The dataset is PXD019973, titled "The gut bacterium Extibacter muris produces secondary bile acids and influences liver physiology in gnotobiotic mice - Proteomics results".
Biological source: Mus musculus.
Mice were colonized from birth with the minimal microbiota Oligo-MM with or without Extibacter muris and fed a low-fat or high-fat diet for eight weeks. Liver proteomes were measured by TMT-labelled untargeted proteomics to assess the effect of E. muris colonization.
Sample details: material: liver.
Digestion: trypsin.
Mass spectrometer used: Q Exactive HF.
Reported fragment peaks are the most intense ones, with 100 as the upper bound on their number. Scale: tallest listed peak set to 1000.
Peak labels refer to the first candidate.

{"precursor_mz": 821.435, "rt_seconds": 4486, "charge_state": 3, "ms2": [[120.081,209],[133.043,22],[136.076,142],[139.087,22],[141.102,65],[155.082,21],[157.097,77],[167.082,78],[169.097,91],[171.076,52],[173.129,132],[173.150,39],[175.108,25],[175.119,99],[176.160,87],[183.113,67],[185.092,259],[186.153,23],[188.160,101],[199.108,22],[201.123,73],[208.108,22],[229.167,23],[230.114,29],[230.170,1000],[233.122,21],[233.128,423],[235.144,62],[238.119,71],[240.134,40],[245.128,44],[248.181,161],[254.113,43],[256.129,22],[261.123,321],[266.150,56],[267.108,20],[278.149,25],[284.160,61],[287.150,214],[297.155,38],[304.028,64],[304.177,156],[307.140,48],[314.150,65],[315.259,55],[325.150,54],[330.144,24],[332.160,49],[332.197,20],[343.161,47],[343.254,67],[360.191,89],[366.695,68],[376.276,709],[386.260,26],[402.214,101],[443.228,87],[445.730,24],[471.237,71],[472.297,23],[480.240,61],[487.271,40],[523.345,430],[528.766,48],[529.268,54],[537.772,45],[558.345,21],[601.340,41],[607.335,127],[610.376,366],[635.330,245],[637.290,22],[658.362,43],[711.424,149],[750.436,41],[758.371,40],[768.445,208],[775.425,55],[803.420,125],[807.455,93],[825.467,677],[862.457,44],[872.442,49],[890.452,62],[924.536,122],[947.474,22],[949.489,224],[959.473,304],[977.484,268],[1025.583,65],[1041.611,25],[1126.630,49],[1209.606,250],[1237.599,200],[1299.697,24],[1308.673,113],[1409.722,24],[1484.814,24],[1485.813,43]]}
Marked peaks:
mz,ion
120.081,F immonium
136.076,Y immonium
141.102,internal-PA-CO
157.097,internal-VG
167.082,internal-PS-H2O
169.097,internal-PA
173.129,internal-VT-CO
183.113,internal-VT-H2O
185.092,internal-PS
201.123,internal-VT
230.170,intact tag
233.128,internal-PY-CO
238.119,internal-PAS-H2O
245.128,internal-FP
256.129,internal-PAS
261.123,internal-PY
287.150,b2-NH3
304.177,b2
314.150,internal-PSF-H2O
332.160,internal-PSF
343.161,internal-PASS
360.191,internal-PYV
366.695,b6^2
376.276,y1
402.214,b7^2
445.730,b8^2
471.237,b4-NH3
480.240,b9-H2O^2
523.345,y2
528.766,b10-H2O^2
529.268,b10-H2O^2 M+1
537.772,b10^2
607.335,a5
610.376,y3
635.330,b5
711.424,y4
750.436,y5-H2O
768.445,y5
775.425,a7
803.420,b7
807.455,y6-H2O
825.467,y6
862.457,a8
872.442,b8-H2O
890.452,b8
924.536,y7
949.489,a9
959.473,b9-H2O
977.484,b9
1025.583,y8
1126.630,y9
1209.606,a11
1237.599,b11
1485.813,y12
Hits: {"FRPSFPASSPYVTTVGGTSFK(tmt)": "very strong"}
Elemental formula: C112[13C]4H173N26[15N]O32; Monoisotopic mass: 2461.2845 Da; Cleavages seen: 17 of 20; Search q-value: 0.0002; Measured neutral mass: 2461.283 Da